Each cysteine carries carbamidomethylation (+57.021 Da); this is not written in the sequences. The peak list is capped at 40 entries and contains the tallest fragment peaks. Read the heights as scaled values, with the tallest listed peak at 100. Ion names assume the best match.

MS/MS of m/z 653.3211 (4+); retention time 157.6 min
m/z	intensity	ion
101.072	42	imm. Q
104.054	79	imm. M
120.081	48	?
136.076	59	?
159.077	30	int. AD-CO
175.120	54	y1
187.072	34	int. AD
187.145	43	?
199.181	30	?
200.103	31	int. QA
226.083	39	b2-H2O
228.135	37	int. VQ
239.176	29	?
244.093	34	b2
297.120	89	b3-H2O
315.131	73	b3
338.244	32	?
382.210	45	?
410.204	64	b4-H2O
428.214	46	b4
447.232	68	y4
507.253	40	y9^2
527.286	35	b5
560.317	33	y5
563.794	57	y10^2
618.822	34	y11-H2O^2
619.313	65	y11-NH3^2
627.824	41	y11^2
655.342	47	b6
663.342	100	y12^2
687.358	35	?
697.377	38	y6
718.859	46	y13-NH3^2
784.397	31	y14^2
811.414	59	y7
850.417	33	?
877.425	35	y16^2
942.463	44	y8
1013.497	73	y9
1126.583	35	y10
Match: ENALVQMADANQAQLAMNHLSGQR (99%)
Modifications: none | Formula: C106H176N36O37S2 | Monoisotopic mass: 2609.2439 Da | Mass error: +4.4 ppm | Cleavages seen: 17 of 23 | Source protein: Polypyrimidine tract-binding protein 3 (PTBP3, O95758) | Neutral mass: 2609.255 Da | Order taken from the database: E1-N2, M7-A8, D9-A10, N11-Q12, S21-Q23

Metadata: Sample source (organism): Homo sapiens. Conditions of this sample: material: colorectal tissue, microdissected cells (FFPE); clinical group: adenoma. Proteolysis: trypsin. The technique used to fragment the peptides was HCD.